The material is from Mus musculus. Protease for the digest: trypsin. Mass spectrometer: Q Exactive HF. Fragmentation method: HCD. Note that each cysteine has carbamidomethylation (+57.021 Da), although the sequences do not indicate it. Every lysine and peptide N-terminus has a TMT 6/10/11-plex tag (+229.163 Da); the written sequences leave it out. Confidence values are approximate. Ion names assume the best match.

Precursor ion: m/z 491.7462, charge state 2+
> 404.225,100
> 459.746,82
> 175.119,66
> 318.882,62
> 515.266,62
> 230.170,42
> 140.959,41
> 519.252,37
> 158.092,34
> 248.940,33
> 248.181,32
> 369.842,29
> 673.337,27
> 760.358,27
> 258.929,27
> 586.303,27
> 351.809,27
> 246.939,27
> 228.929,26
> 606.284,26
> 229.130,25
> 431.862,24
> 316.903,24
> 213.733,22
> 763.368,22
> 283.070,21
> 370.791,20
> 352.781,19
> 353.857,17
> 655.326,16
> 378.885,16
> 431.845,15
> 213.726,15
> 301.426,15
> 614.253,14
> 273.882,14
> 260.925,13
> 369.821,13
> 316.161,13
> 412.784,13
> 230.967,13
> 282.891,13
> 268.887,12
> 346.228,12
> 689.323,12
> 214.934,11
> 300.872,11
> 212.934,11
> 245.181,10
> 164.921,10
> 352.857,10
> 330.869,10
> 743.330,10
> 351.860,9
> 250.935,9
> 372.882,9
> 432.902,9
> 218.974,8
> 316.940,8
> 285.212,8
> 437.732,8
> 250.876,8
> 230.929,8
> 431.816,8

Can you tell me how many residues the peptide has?
Peptide length = 7 residues.

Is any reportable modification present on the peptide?
The answer is yes: oxidation on M1.

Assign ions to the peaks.
y1	175.119
y4	404.225
y5	519.252
y6	606.284
y1-NH3	158.092
y2-NH3	229.130
y3-NH3	316.161
b3-CH4SO	515.266
b4-CH4SO	586.303
b5-CH4SO	673.337
p-CH4SO²⁺	459.746
cleaved tag	230.170

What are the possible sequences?
M[+15.9949]SDASAR
P(correct): 99%

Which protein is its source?
Brain-enriched guanylate kinase-associated protein (Begain, Q68EF6), residues 199 to 205.